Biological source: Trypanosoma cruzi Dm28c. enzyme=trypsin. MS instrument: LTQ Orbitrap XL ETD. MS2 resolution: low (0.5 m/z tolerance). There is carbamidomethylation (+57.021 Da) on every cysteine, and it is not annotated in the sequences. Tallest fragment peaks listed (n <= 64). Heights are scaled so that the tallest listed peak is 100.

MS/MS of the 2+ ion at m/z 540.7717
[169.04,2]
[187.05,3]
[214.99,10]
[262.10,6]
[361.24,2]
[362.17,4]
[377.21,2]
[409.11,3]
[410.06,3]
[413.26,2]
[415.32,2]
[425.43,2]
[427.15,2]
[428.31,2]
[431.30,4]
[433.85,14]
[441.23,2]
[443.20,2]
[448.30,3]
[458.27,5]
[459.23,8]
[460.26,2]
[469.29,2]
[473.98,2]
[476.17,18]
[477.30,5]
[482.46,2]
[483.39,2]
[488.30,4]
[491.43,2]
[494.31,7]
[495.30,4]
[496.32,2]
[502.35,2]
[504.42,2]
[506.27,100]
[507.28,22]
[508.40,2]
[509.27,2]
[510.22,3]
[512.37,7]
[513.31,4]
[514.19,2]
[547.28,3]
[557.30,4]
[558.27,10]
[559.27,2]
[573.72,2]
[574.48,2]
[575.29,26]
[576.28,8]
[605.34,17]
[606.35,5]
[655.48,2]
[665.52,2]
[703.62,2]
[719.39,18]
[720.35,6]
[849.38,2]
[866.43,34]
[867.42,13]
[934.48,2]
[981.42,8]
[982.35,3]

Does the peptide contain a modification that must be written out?
No, nothing to report.

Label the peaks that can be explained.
{"y2": 262.10, "y3": 409.11, "y4": 506.27, "y5": 605.34, "y6": 719.39, "y7": 866.43, "y7^2": 433.85, "y8": 981.42, "b2": 214.99, "b3": 362.17, "b4": 476.17, "b5": 575.29, "b8": 934.48, "y4-18": 488.30, "b4-18": 458.27, "b4-17": 459.23, "b5-18": 557.30, "b5-17": 558.27, "a2": 187.05, "a4": 448.30, "a5": 547.28, "b4-17 13C": 460.26, "b4 13C": 477.30, "y4 13C": 507.28, "b5-17 13C": 559.27, "b5 13C": 576.28, "y5 13C": 606.35, "y6 13C": 720.35, "y7 13C": 867.42, "y8 13C": 982.35}

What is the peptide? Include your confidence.
1) VDFNVPFDK [99%]

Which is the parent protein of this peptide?
Phosphoglycerate kinase (TCDM_02085, V5BX24), residues 138 to 146.

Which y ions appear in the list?
y2, y3, y4, y5, y6, y7 and y8.

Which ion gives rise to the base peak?
m/z 506.27 is identified as y4, representing the last 4 residues (PFDK), charge 1+.